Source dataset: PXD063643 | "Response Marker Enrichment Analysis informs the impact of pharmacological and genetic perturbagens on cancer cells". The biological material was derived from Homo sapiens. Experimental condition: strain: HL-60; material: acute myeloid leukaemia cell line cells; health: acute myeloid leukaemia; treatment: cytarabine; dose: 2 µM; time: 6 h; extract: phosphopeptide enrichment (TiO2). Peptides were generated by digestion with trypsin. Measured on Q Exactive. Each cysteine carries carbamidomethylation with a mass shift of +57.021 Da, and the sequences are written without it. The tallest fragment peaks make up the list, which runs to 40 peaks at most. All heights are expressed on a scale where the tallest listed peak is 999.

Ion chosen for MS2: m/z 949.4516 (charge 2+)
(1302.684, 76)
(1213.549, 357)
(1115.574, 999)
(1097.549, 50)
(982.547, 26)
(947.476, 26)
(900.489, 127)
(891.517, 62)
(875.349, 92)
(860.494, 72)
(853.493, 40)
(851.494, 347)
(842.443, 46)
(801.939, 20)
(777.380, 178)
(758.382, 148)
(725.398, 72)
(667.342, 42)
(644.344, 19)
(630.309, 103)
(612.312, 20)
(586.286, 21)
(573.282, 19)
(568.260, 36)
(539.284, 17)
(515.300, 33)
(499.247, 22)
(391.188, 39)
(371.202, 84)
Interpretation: LEQQSVPAAVFGS[+79.9663]LKED [99%]
Modifications: phosphorylation on S13
Monoisotopic mass: 1896.8870 Da
Share of listed intensity explained: 59%
Backbone bonds with an ion: 5 of 16
From protein: Pre-mRNA-splicing factor SYF1 (XAB2, Q9HCS7)
Location: 839-855
Species: Homo sapiens
Precursor neutral mass: 1896.889 Da
Fragment ions:
* 391.19 = y3+
* 499.25 = b4+
* 573.28 = y5-H3PO4+
* 586.29 = b5+
* 630.31 = y6-H3PO4+
* 667.34 = b6-H2O+
* 777.38 = y7-H3PO4+
* 875.35 = y7+
* 947.48 = y9-H3PO4+
* 1115.57 = y11-H3PO4+
* 1213.55 = y11+